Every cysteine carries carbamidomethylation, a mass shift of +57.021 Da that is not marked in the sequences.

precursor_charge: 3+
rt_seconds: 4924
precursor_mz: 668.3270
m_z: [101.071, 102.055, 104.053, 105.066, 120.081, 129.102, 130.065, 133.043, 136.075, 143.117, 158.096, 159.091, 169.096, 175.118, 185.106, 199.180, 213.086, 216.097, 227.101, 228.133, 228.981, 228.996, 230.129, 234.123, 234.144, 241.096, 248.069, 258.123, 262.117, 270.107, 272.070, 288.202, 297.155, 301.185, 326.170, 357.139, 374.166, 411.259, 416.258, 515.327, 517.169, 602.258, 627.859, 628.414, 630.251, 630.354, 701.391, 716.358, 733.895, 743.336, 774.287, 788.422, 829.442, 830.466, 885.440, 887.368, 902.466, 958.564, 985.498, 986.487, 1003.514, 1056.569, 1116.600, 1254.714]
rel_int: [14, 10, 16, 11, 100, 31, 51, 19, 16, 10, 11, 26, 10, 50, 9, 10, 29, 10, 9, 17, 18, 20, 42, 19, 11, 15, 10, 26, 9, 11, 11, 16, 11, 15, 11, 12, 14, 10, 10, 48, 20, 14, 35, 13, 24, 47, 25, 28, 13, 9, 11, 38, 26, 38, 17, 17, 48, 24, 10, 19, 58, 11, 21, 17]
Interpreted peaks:
y1 +R 175.118
y2 +L 288.202
y4 +NI 515.327
y5 +D 630.354
y6 +A 701.391
y7 +S 788.422
y8 +N 902.466
y9 +T 1003.514
y10 +L 1116.600
b2 +WA 258.123
b7 774.287
b8 +I 887.368
y8-NH3 885.440
y9-H2O 985.498
y9-NH3 986.487
a2 230.129
internal PDG 270.107
internal PDGS 357.139
internal TNSA 374.166
internal PDGSC 517.169
internal PDGSCI 630.251
Imm-C(cam) 133.043
Imm-W 159.091
Top candidate: WAPDGSCILTNSADNILR
Chance of being right: 0.99
Modified residues: only the fixed ones
Molecular formula: C85H135N25O29S
Theoretical neutral mass: 2001.9578 Da
Source protein: Telomerase Cajal body protein 1 (WRAP53, Q9BUR4)
Species: Homo sapiens
Neutral mass: 2001.959 Da

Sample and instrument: Origin (species): Homo sapiens. Sample details: strain: HEK293T; material: cells, streptavidin pull-down of biotinylated proteins; treatment: biotin; dose: 500 µM biotin; time: 3 h biotin labelling; medium: DMEM with 10% fetal bovine serum. The proteins underwent trypsin digestion. Fragmentation: HCD; instrument: LTQ Orbitrap Velos.